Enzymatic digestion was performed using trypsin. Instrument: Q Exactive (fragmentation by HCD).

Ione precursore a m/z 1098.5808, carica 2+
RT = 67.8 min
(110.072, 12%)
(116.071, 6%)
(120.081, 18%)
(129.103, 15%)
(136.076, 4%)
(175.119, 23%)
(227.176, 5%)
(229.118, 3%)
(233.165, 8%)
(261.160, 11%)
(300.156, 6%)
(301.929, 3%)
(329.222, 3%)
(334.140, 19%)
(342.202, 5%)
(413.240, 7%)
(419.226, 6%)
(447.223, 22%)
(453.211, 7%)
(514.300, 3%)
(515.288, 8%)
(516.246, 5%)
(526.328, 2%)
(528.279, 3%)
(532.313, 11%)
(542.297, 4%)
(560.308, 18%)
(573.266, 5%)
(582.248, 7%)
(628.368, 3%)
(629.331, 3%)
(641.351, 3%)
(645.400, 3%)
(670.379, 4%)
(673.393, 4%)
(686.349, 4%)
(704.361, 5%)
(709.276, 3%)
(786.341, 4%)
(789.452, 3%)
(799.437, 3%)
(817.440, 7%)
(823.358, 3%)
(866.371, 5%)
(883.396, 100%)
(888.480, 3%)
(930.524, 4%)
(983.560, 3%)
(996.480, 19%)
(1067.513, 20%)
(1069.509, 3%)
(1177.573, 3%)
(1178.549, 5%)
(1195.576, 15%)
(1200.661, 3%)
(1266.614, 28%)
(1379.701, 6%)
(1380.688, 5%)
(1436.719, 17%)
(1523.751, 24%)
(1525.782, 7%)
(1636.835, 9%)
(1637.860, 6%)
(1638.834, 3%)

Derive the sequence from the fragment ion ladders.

The precursor is at m/z 1098.5808, its charge is 2+, and its neutral mass is 2195.147 Da.

y ions: C-terminus first, starting mass water plus a proton (19.018):
y1 175.119: +156.101 = R
y3 453.211: +278.092 = tentatively D + Y, or F + M, or M + M(+15.99), order unknown
y4 582.248: +129.037 = E
y6 786.341: +204.093 = tentatively F + G, order unknown
y7 883.396: +97.055 = P
y8 996.480: +113.084 = L/I
y9 1067.513: +71.033 = A
y10 1195.576: +128.063 = Q
y11 1266.614: +71.038 = A
y12 1379.701: +113.087 = L/I
y13 1436.719: +57.018 = G
y14 1523.751: +87.032 = S
y15 1636.835: +113.084 = L/I
The gap from the last y ion to the whole peptide (MH+) is 559.32, which corresponds to a gap (residues unknown)

b ladder, starting at 1.007 for a proton, read from the N-terminus:
b2 261.160: +260.153 = tentatively F + L/I, order unknown
b? 447.223: +186.063 = tentatively W, or A + D, or E + G, order unknown
b? 560.308: +113.085 = L/I
b? 673.393: +113.085 = L/I
b? 817.440: +144.047 = tentatively G + S, order unknown
b? 930.524: +113.084 = L/I
b? 1200.661: +270.137 = tentatively N + R, order unknown

Result: (260.153 Da)(186.063 Da)LLSGLAQALP(204.093 Da)E(278.092 Da)R, incomplete where a mass is shown. L is written for L/I.

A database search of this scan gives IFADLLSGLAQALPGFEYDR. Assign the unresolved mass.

The gap of 260.153 is IF, calculated 260.152.
The gap of 186.063 is AD, calculated 186.064.
The gap of 204.093 is GF, calculated 204.090.
The gap of 278.092 is YD, calculated 278.090.
Peptide mass: 2195.126 Da (calculated).

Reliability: 99%
Assigned peaks:
883.396  y7
1266.614  y11
1523.751  y14
175.119  y1
447.223  b4
1067.513  y9
334.140  internal FAD
996.480  y8
120.081  imm(F)
560.308  b5
1436.719  y13
1195.576  y10
532.313  a5
261.160  b2
1636.835  y15
233.165  a2
453.211  y3
817.440  b8
413.240  internal ADLL
582.248  y4
1379.701  y12
419.226  a4
300.156  internal ADL
227.176  internal LL
866.371  y7-NH3
1178.549  y10-NH3
342.202  internal DLL
786.341  y6
673.393  b6
930.524  b9
542.297  b5-H2O
136.076  imm(Y)
799.437  b8-H2O
229.118  internal DL
645.400  a6
1177.573  y10-H2O
983.560  b10-H2O
1200.661  b12
789.452  a8